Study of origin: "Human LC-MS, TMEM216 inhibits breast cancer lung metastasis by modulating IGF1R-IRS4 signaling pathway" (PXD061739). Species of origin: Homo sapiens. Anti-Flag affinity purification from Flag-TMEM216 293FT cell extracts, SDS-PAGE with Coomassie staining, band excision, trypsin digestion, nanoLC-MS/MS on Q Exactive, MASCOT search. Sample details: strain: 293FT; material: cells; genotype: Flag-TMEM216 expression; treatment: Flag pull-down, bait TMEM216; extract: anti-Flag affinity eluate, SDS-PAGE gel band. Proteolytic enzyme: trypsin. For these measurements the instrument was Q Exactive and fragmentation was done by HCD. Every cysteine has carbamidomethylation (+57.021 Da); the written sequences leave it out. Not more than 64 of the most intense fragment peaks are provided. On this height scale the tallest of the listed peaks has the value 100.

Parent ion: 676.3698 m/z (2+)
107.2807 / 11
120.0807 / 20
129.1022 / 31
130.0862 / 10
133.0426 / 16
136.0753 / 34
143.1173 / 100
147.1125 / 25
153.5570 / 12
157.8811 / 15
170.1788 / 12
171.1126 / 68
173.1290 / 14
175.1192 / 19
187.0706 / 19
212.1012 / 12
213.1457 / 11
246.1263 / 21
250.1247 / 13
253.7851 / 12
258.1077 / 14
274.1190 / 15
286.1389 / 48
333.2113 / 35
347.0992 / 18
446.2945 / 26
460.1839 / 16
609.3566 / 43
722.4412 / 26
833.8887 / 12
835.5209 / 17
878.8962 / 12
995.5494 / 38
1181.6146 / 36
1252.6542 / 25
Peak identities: y1-H2O+ 129.1022, y1-NH3+ 130.0862, immonium C(cam) 133.0426, immonium Y 136.0753, a2+ 143.1173, y1+ 147.1125, b2+ 171.1126, internal AD 187.0706, internal CL-CO 246.1263, internal ADA 258.1077, internal CL 274.1190, b3+ 286.1389, y3+ 333.2113, internal DAC 347.0992, y4+ 446.2945, internal DACL 460.1839, y5+ 609.3566, y6+ 722.4412, y7+ 835.5209, y8+ 995.5494, y10+ 1181.6146, y11+ 1252.6542
First choice: VADACLIYLSVK, probability 0.99
Error: +2.5 ppm | Explained intensity: 80% | Bond coverage: 10 of 11 | From protein: TELO2-interacting protein 1 homolog (TTI1, O43156) | Taxon: Homo sapiens | Observed mass: 1350.725 Da | Order not fixed by the main ion series: S10-V11